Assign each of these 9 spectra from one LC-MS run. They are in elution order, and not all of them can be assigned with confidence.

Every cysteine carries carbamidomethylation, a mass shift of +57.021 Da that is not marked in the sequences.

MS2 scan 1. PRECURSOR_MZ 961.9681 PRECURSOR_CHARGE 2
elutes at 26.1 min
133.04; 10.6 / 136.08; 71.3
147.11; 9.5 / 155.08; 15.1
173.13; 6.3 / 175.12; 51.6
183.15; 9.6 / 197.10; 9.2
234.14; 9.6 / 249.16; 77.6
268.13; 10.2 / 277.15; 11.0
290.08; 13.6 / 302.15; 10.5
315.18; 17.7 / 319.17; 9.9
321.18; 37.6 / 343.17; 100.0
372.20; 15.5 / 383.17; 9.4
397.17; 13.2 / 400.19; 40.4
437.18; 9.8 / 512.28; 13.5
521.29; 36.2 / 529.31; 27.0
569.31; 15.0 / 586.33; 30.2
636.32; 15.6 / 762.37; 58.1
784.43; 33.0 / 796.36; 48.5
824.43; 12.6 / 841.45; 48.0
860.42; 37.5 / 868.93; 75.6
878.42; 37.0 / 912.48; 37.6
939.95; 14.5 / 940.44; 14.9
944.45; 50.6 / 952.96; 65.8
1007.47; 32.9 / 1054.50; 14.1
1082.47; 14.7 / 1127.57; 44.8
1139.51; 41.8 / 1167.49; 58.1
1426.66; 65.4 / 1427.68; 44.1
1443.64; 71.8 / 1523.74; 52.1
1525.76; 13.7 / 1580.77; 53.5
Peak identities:
mz,ion
175.12,y1 +R
319.17,y3 +GS
529.31,y5 +PI
586.33,y6 +G
784.43,y8 +PT
841.45,y9 +G
912.48,y10 +A
1127.57,y13 +SGA
1523.74,y17
762.37,y17(2+)
1580.77,y18 +G
868.93,y19(2+) +R
343.17,b3 +GER
400.19,b4 +G
796.36,b8
1082.47,b12
1139.51,b13 +G
302.15,y3-17
512.28,y5-17
569.31,y6-17
824.43,y9-17
860.42,y19-17(2+)
383.17,b4-17
315.18,a3
372.20,a4
952.96,parent-18(2+)
155.08,internal GP
268.13,internal GPP(ox)
397.17,internal PP(ox)GE
Hits:
* GERGPP(ox)GESGAAGPTGPIGSR	more likely than not
Observed mass: 1921.922 Da

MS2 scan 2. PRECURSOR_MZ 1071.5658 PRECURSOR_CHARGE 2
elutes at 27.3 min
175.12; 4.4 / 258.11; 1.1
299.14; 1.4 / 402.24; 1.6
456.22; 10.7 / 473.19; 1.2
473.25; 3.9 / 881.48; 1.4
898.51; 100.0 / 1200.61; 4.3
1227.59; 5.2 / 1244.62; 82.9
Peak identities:
mz,ion
175.12,y1 +R
402.24,y3 +VQ
Hits:
* NKAQRLQTELDVSEQVQR	less likely
Observed mass: 2141.117 Da

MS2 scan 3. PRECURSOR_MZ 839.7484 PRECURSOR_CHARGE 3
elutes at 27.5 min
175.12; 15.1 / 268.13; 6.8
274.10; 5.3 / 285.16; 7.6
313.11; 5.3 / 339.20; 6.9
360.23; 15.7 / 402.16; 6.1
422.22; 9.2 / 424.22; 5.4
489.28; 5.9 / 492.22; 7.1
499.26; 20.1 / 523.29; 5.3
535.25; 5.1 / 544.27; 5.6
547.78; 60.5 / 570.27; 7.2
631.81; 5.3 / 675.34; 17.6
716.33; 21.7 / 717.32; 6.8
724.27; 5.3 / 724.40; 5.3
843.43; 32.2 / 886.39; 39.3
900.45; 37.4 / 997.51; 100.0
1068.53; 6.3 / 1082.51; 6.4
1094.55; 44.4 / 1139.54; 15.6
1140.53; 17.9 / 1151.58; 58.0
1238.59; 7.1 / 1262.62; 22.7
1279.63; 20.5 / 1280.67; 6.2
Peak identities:
mz,ion
175.12,y1 +R
360.23,y3 +GK
489.28,y4 +E
675.34,y6 +GE
843.43,y8 +PA
422.22,y8(2+)
900.45,y9 +G
997.51,y10 +P
499.26,y10(2+)
1094.55,y11 +P
547.78,y11(2+)
1151.58,y12 +G
1279.63,y13 +Q
274.10,b3 +GDT
402.16,b5 +GA
716.33,b8 +KGE
886.39,b10 +P(ox)G
492.22,b11(2+) +P
1082.51,b12 +V
1139.54,b13 +G
570.27,b13(2+)
1238.59,b14 +V
1262.62,y13-17
631.81,y13-17(2+)
313.11,b4-18
268.13,internal P(ox)GP
285.16,internal GVQ
424.22,internal P(ox)GPVG
523.29,internal P(ox)GPVGV
1140.53,b13 isotope
Hits:
* GDTGAKGEP(ox)GPVGVQGPPGPAGEEGKR	more likely than not
Observed mass: 2516.223 Da

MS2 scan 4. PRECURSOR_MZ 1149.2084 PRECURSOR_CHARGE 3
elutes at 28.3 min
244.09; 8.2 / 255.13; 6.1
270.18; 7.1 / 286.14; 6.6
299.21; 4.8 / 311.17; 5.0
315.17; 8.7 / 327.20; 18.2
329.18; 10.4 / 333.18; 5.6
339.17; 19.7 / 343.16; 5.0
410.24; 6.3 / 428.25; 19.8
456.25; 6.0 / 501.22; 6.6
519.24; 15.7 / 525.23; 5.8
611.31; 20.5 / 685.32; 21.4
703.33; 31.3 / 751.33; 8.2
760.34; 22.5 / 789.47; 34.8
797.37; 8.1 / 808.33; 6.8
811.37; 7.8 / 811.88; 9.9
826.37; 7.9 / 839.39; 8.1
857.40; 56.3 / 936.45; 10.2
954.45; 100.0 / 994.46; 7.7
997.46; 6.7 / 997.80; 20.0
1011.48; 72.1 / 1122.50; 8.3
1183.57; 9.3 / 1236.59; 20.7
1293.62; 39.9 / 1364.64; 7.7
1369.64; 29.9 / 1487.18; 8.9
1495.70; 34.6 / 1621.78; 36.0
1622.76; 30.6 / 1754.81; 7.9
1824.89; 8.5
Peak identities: none
Hits: no reliable match
Observed mass: 3444.603 Da

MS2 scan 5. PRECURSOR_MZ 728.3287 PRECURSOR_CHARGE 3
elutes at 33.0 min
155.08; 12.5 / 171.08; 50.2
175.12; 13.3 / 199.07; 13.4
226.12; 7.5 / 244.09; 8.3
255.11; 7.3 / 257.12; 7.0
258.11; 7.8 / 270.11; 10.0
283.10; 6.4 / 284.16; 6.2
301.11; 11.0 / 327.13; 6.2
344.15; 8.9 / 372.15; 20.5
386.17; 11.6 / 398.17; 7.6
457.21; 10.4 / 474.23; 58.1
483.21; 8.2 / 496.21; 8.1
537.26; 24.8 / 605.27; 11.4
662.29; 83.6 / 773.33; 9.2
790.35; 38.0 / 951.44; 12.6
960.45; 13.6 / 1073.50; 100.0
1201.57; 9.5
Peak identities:
mz,ion
175.12,y1 +R
474.23,y4 +P(ox)GE
605.27,y5 +M
662.29,y6 +G
790.35,y7 +Q
960.45,y9 +GL
1073.50,y10 +P(ox)
537.26,y10(2+)
1201.57,y12 +GA
244.09,b3 +GDA
301.11,b4 +G
372.15,b5 +A
344.15,y3-17
457.21,y4-17
773.33,y7-17
283.10,b4-18
155.08,internal PG
171.08,internal P(ox)G
226.12,internal GAP
257.12,internal QGA
258.11,internal P(ox)GS
284.16,internal P(ox)GL
386.17,internal P(ox)GSQ
Hits:
* GDAGAPGAP(ox)GSQGAP(ox)GLQGMP(ox)GER	less likely
* GDAGAP(ox)GAPGSQGAP(ox)GLQGMP(ox)GER	less likely
Same sequence; the site is what is uncertain.
Observed mass: 2181.964 Da

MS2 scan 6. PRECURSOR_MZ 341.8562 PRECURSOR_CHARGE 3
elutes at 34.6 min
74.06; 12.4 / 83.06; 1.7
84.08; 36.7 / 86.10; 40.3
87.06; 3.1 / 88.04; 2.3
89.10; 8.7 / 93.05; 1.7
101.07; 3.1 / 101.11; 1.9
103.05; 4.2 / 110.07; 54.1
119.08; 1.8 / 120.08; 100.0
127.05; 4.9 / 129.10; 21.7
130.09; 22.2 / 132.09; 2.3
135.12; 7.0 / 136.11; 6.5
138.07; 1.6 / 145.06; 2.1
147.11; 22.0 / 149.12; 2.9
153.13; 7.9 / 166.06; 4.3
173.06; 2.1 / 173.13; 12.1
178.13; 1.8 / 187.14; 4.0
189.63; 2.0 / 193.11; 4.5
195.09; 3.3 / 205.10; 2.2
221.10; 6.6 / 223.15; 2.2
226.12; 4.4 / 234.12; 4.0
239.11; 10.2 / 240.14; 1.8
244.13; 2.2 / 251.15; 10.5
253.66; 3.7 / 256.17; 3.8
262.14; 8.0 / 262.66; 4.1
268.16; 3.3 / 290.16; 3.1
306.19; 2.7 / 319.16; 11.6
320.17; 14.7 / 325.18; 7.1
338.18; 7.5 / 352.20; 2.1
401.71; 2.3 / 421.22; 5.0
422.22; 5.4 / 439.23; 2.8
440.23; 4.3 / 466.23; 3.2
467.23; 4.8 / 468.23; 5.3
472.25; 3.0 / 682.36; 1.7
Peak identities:
mz,ion
153.13,y1 +K(+6)
268.16,y2 +D
325.18,y3 +G
472.25,y4 +F
338.18,b3 +SLH
439.23,b4 +T
135.12,y1-18
136.11,y1-17
421.22,b4-18
173.13,a2
145.06,internal GD-28
173.06,internal GD
205.10,internal FG
221.10,internal HT-18
223.15,internal LH-28
239.11,internal HT
251.15,internal LH
352.20,internal LHT
74.06,T immonium
86.10,L/I immonium
88.04,D immonium
110.07,H immonium
120.08,F immonium
Hits:
* SLHTLFGDK(+6)	more likely than not
Observed mass: 1022.547 Da

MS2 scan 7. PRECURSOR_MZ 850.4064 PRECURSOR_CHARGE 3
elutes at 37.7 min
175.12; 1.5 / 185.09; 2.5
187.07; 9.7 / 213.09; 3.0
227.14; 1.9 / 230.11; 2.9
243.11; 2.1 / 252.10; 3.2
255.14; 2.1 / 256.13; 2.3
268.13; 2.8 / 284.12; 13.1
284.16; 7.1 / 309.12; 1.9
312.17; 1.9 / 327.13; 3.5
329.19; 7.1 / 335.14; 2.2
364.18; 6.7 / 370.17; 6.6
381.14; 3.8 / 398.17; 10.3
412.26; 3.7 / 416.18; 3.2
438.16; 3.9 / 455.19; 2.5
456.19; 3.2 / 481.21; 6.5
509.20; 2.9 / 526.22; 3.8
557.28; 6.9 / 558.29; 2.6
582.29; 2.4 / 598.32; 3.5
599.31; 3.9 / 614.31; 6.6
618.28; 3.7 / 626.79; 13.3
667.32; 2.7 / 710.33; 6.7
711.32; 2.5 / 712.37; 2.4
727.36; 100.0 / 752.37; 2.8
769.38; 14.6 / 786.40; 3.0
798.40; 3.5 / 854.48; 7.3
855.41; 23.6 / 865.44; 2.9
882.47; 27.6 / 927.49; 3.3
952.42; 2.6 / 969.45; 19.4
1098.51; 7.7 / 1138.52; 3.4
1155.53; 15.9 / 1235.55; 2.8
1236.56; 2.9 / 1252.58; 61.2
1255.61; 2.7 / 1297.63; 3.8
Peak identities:
mz,ion
175.12,y1 +R
329.19,y3 +GP
557.28,y5 +PM
614.31,y6 +G
727.36,y7 +P(ox)
364.18,y7(2+)
798.40,y8 +A
855.41,y9 +G
969.45,y10 +N
1098.51,y11 +E
1155.53,y12 +G
1252.58,y13 +P
626.79,y13(2+)
187.07,b2 +GE
416.18,b5 +TGA
1297.63,b14
255.14,y2-17
312.17,y3-17
710.33,y7-17
952.42,y10-17
1138.52,y12-17
1235.55,y13-17
618.28,y13-17(2+)
327.13,b4-18
398.17,b5-18
185.09,internal AP(ox)
230.11,internal TGA
243.11,internal NGA
268.13,internal P(ox)GP
284.12,internal PGE
284.16,internal P(ox)GL
412.26,internal P(ox)GLK
455.19,internal PGENG
456.19,internal P(ox)GPMG
526.22,internal PGENGA
598.32,internal P(ox)GLKGE
1236.56,y13-17 isotope
Hits:
* GETGAP(ox)GLKGENGLPGENGAP(ox)GPMGPR	about even
Observed mass: 2548.197 Da

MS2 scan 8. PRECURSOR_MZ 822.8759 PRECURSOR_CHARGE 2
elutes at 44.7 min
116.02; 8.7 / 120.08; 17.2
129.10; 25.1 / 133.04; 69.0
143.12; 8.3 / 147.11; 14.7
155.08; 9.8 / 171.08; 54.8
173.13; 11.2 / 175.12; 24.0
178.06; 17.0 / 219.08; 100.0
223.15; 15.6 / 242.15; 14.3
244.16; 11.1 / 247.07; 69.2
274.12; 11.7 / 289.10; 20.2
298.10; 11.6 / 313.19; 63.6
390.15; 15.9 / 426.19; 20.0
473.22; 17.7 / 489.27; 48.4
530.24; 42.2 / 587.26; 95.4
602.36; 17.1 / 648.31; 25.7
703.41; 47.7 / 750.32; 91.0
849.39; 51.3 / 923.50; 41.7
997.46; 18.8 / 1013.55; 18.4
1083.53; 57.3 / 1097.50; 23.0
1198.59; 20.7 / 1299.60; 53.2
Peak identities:
mz,ion
175.12,y1 +R
489.27,y4 +SQV
602.36,y5 +I
703.41,y6 +T
923.50,y8 +GY
1083.53,y9 +C
1299.60,y11 +TD
247.07,b2 +DM
219.08,a2
133.04,C(cam) immonium
Hits:
* DMVTDCGYTISQVR	highly likely
Share of listed intensity explained: 41% | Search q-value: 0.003 | Species: Homo sapiens | Observed mass: 1643.737 Da | Termini: one end was not made by the enzyme

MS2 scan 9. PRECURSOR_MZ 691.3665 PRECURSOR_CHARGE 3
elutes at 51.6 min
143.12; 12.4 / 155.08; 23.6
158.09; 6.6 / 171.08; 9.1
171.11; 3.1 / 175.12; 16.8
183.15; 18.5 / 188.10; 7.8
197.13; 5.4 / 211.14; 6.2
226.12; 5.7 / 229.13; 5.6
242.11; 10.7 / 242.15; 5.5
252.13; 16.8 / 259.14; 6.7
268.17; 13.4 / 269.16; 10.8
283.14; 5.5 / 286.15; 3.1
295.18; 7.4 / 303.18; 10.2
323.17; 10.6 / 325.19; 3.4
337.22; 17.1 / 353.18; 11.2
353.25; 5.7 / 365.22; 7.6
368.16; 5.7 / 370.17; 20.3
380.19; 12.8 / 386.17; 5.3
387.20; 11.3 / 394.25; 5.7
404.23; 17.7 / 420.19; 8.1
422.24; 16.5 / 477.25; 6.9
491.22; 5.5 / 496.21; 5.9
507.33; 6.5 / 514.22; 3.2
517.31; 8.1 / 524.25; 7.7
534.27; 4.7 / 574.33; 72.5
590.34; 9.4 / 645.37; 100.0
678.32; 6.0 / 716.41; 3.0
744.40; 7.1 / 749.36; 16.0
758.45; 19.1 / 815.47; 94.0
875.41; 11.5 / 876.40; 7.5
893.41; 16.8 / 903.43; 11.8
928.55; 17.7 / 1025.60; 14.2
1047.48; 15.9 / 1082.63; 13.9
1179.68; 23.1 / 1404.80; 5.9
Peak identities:
mz,ion
175.12,y1 +R
303.18,y3 +GA
404.23,y4 +T
517.31,y5 +I
574.33,y6 +G
645.37,y7 +A
758.45,y8 +I
815.47,y9 +G
928.55,y10 +L
1025.60,y11 +P
1082.63,y12 +G
1179.68,y13 +P
590.34,y13(2+)
1404.80,y16 +PGA
386.17,b5
514.22,b6 +Q
893.41,b11
1047.48,b13 +PG
158.09,y1-17
229.13,y2-17
286.15,y3-17
387.20,y4-17
368.16,b5-18
496.21,b6-18
875.41,b11-18
876.40,b11-17
143.12,internal LG-28
155.08,internal GP
171.08,internal P(ox)G
171.11,internal LG
183.15,internal PL-28
211.14,internal PL
226.12,internal PGA
242.11,internal P(ox)GA
242.15,internal GIA
252.13,internal GPP
268.17,internal GPL
283.14,internal QGP
323.17,internal PPGA
325.19,internal GPLG
365.22,internal PGPL
370.17,internal P(ox)GAQ
380.19,internal QGPP
422.24,internal PGPLG
477.25,internal PPGAPG
524.25,internal P(ox)GAQGP
Hits:
* GSP(ox)GAQGPPGAPGPLGIAGITGAR	more likely than not
Observed mass: 2071.078 Da

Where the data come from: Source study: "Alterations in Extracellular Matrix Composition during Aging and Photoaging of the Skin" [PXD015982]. Organism(s): Homo sapiens. Cryo-milled skin was extracted step-wise into a cellular fraction (NaCl/CHAPS), a soluble ECM fraction (chaotrope) and an insoluble ECM fraction (CNBr digest). Each fraction was digested by FASP with trypsin and analysed by nanoLC C18 120-min gradient on an LTQ Orbitrap Velos with top-20 CID. The sample: material: skin, hip; extract: cellular fraction (NaCl/CHAPS). Protein digestion was performed with trypsin. Mass spectrometer used: LTQ Orbitrap Velos.